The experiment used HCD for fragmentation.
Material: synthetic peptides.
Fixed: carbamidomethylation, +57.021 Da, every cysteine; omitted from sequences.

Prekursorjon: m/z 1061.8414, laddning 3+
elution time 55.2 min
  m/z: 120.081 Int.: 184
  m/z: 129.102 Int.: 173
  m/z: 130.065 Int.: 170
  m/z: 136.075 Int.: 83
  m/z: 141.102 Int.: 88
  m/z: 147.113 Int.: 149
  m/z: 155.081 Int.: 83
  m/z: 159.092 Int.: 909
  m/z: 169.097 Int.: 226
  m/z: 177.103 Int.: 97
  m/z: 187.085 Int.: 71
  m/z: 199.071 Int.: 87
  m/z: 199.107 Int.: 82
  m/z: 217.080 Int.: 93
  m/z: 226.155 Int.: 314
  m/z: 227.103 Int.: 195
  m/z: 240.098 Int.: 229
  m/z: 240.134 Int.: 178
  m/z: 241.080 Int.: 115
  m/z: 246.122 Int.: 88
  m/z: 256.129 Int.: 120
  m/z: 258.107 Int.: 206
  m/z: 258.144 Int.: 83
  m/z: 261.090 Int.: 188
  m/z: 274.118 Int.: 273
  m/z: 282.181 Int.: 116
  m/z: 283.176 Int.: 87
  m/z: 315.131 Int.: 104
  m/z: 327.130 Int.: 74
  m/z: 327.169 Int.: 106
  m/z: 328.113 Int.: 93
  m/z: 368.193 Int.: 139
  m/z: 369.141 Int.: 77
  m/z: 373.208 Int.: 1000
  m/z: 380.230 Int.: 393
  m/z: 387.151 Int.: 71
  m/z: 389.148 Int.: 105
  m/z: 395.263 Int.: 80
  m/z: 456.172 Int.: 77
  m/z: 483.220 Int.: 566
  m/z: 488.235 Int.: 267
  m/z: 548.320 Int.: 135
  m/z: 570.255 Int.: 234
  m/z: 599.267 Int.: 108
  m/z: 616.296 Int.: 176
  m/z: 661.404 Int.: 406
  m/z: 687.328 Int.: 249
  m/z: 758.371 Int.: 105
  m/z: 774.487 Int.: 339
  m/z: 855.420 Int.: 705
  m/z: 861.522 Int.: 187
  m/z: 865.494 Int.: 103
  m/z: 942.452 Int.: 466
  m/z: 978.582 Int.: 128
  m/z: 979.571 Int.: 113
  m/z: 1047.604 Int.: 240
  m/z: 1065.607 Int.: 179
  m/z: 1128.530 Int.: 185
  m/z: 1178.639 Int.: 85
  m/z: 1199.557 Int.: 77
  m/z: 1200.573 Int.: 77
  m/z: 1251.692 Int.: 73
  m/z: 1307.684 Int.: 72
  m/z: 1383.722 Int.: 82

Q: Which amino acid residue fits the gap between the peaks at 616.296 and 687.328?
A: The gap equals 71.032 and corresponds to alanine (A), which has a residue mass of 71.037.

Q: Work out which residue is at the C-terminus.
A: K, lysine.

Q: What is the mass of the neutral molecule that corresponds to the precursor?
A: That works out to 3182.502 Da: (m/z − 1.00728) × 3.

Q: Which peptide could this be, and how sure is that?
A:
  GFPGPKPALISWMEQESEAWSPAAQDPEK, probability 0.99

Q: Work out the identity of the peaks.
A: 120.081 imm(F); 129.102 y1-H2O; 141.102 PA-CO internal; 147.113 y1; 155.081 PG internal; 159.092 imm(W); 169.097 PA internal; 177.103 a2; 187.085 b2-H2O; 199.071 ES-H2O internal; 199.107 PE-CO internal; 217.080 ES internal; 226.155 PK internal; 227.103 PE internal; 240.098 EQ-H2O internal; 240.134 PAA internal; 246.122 SW-CO internal; 256.129 SPA internal; 258.107 EQ internal; 258.144 y2-H2O; 261.090 ME internal; 274.118 SW internal; 282.181 PAL internal; 283.176 GPK internal; 315.131 AQD internal; 327.169 SPAA internal; 368.193 b8-NH3++; 369.141 EQE-H2O internal; 373.208 y3; 380.230 PGPK internal; 387.151 EQE internal; 389.148 MEQ internal; 395.263 PALI internal; 483.220 PAAQD internal; 488.235 y4; 548.320 PGPKPA internal; 599.267 y5-NH3; 616.296 y5; 687.328 y6; 758.371 y7; 855.420 y8; 865.494 b9; 942.452 y9; 978.582 b10; 1047.604 b11-H2O; 1065.607 b11; 1128.530 y10; 1199.557 y11; 1251.692 b12